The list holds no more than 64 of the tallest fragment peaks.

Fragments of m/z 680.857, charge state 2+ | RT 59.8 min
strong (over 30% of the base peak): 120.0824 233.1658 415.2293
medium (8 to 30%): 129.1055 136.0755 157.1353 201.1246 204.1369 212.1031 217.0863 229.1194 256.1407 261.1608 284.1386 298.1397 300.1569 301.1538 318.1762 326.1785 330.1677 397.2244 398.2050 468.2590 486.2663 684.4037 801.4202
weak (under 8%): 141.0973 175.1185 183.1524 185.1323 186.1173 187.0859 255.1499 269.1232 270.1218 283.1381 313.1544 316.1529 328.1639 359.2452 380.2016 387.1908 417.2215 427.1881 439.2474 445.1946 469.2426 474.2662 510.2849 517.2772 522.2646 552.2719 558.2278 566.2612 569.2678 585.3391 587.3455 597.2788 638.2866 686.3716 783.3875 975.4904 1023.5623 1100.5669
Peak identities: 120.0824 [Imm-F], 201.1246 [int. TV], 204.1369 [y2], 212.1031 [int. PN], 229.1194 [int. DL], 233.1658 [a2], 261.1608 [b2], 269.1232 [int. PNG], 298.1397 [int. DTV-18], 300.1569 [int. LAD], 301.1538 [y3-17], 316.1529 [int. DTV], 318.1762 [y3], 330.1677 [int. LDT], 387.1908 [int. DTVA], 398.2050 [y4-17], 415.2293 [y4], 445.1946 [int. DLDT], 469.2426 [y5-17], 486.2663 [y5], 585.3391 [y6], 686.3716 [y7], 783.3875 [y8-18], 801.4202 [y8], 1100.5669 [y11]
Rank 1: FLADLDTVAPNGK
Chance of being right: 99%
Mods: none | Explained intensity: 63% | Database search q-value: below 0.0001 | Protein: ATP synthase subunit b (atpF, Q79VG9) | Taxon: Corynebacterium glutamicum | Measured neutral mass: 1359.699 Da

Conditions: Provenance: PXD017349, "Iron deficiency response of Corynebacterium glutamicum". Sample origin: Corynebacterium glutamicum ATCC 13032. Sample conditions: strain: ATCC 13032; genotype: wild type; material: cells; medium: glucose minimal medium; time: late exponential phase; treatment: regular iron; dose: 36 µM iron. Protease for the digest: trypsin. MS used: TripleTOF 6600.